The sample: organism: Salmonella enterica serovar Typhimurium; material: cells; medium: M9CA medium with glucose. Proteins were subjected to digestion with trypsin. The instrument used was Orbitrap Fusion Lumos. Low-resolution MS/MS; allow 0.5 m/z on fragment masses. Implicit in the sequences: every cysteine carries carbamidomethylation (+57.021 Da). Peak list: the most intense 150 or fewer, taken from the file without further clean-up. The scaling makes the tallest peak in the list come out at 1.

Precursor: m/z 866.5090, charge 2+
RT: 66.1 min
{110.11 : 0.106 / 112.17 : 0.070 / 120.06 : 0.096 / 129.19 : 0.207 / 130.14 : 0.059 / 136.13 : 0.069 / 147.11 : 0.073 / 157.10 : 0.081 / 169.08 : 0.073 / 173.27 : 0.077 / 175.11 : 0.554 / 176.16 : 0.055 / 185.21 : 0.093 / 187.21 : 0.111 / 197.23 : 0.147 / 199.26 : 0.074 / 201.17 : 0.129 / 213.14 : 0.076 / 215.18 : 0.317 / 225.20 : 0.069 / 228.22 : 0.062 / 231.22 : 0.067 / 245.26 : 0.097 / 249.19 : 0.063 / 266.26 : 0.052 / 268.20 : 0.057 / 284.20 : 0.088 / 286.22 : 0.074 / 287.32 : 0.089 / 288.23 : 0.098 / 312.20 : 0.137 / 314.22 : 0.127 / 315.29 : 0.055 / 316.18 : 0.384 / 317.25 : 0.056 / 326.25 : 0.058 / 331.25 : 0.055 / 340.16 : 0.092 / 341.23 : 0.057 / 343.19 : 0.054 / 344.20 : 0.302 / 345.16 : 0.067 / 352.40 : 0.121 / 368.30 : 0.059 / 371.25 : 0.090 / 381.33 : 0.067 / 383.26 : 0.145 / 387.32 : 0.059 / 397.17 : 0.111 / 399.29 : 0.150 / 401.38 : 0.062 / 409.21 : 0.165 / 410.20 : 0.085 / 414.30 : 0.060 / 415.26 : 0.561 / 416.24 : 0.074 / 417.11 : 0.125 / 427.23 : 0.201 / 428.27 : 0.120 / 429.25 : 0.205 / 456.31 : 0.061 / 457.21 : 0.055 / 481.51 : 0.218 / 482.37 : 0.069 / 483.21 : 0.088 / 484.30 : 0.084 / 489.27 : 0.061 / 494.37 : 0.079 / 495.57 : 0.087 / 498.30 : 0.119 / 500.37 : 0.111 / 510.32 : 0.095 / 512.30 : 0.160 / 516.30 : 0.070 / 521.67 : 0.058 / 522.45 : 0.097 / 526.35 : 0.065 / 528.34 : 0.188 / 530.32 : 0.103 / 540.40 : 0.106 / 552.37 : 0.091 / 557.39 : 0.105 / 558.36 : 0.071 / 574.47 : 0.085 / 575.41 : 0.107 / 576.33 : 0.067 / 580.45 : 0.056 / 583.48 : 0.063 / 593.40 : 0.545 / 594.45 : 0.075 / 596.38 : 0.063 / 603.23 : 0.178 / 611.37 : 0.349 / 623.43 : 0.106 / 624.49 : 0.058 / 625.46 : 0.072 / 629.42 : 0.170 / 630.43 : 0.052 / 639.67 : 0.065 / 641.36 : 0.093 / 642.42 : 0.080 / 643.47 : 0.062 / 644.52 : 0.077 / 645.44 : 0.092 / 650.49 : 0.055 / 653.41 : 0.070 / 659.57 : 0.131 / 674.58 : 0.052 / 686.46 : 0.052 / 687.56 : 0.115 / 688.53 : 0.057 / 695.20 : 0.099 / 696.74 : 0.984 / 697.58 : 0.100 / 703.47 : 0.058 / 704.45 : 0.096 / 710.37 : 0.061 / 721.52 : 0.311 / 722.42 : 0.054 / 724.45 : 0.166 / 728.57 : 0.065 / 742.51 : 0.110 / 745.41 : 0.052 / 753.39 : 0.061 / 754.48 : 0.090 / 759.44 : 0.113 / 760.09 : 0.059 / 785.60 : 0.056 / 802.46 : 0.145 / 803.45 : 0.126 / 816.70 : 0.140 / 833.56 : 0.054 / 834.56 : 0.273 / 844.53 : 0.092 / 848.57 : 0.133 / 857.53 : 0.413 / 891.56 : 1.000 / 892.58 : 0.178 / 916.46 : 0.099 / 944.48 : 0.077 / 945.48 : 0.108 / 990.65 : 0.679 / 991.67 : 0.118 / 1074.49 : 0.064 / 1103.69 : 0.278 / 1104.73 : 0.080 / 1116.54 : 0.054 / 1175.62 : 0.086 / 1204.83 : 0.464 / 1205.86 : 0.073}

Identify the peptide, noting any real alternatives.
VDEAITLVGLKPLAHR
Estimated confidence: 99%

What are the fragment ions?
imm H (110.11) | y1+ (175.11) | a2+ (187.21) | b2-H2O+ (197.23) | b2+ (215.18) | y2+ (312.20) | a3+ (316.18) | b3-H2O+ (326.25) | b3+ (344.20) | y3+ (383.26) | a4+ (387.32) | b4-H2O+ (397.17) | b4+ (415.26) | b4+ isotope (416.24) | a5+ (500.37) | b5-H2O+ (510.32) | b5+ (528.34) | y10++ (552.37) | y5-H2O+ (575.41) | y5+ (593.40) | y5+ isotope (594.45) | b6-H2O+ (611.37) | b6+ (629.42) | b6+ isotope (630.43) | y12++ (659.57) | y13++ (695.20) | y6-H2O+ (703.47) | y6-NH3+ (704.45) | y6+ (721.52) | y6+ isotope (722.42) | b7-H2O+ (724.45) | b7+ (742.51) | y7+ (834.56) | prec-H2O++ (857.53) | y8+ (891.56) | y8+ isotope (892.58) | y9+ (990.65) | y9+ isotope (991.67) | y10+ (1103.69) | y10+ isotope (1104.73) | y11+ (1204.83) | y11+ isotope (1205.86)